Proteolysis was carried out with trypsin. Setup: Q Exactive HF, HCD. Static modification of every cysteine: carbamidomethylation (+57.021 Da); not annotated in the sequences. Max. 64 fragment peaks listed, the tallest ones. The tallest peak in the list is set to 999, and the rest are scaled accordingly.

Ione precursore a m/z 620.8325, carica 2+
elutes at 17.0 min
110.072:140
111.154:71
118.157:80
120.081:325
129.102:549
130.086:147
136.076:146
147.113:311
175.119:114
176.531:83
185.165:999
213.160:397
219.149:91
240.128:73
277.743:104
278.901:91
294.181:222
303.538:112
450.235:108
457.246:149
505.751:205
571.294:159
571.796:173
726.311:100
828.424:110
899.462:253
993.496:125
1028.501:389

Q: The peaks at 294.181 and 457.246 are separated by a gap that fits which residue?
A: Measured gap 163.065 versus residue mass 163.063: a match to tyrosine (Y).

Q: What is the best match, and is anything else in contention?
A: VLEADKQYFK
Chance of being right: 0.99

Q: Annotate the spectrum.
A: 185.165 a2+, 129.102 y1-H2O+, 213.160 b2+, 1028.501 y8+, 120.081 imm(F), 147.113 y1+, 899.462 y7+, 294.181 y2+, 505.751 y8-H2O++, 571.796 y9++ iso1, 571.294 y9++, 457.246 y3+, 130.086 y1-NH3+, 136.076 imm(Y), 828.424 y6+, 450.235 y7++